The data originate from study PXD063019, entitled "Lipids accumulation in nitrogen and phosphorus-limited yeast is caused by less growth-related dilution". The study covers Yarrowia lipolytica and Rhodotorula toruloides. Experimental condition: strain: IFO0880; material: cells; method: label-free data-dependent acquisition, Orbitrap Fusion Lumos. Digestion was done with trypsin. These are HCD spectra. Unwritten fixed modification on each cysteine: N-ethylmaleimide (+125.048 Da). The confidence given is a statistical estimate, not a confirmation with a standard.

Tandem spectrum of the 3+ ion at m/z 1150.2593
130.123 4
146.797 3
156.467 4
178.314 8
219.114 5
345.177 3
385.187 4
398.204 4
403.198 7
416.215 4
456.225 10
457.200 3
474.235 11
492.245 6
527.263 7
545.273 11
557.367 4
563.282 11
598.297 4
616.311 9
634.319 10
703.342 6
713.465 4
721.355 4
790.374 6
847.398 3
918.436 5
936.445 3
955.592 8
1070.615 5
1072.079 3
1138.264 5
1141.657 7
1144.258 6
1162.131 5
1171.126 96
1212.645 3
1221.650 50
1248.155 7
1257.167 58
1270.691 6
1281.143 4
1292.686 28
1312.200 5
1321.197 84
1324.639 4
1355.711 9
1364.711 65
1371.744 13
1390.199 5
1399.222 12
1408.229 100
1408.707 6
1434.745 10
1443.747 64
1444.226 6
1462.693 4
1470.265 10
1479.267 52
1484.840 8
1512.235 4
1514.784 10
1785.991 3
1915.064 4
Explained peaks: 219.114 [b2+]; 345.177 [internal TTAA]; 403.198 [b4-H2O+]; 474.235 [b5-H2O+]; 492.245 [b5+]; 545.273 [b6-H2O+]; 557.367 [y5+]; 563.282 [b6+]; 616.311 [b7-H2O+]; 634.319 [b7+]; 703.342 [b8-H2O+]; 713.465 [y6+]; 721.355 [b8+]; 790.374 [b9-H2O+]; 847.398 [b10-H2O+]; 918.436 [b11-H2O+]; 936.445 [b11+]; 955.592 [y8+]; 1070.615 [y9+]; 1072.079 [y19++]; 1141.657 [y10+]; 1144.258 [precursor-H2O+++]; 1162.131 [y21-H2O++]; 1171.126 [y21++]; 1212.645 [y22-H2O++]; 1221.650 [y22++]; 1248.155 [y23-H2O++]; 1257.167 [y23++]; 1270.691 [y11+]; 1292.686 [y24++]; 1312.200 [y25-H2O++]; 1321.197 [y25++]; 1355.711 [y26-H2O++]; 1364.711 [y26++]; 1371.744 [y12+]; 1399.222 [y27-H2O++]; 1408.229 [y27++]; 1434.745 [y28-H2O++]; 1443.747 [y28++]; 1470.265 [y29-H2O++]; 1479.267 [y29++]; 1484.840 [y13+]; 1514.784 [y30++]; 1785.991 [y16+]
Candidates:
#1 AFTTAAASSGAATPTIDESTLLTEADLERPTLVK: firm, 99%
Modifications: none
Matched intensity: 90%
Peptide ends: one end was not made by the enzyme
Order not shown by the fragments: A1-F2, P14-T15, I16-E18, S19-L21, L27-E28, P30-K34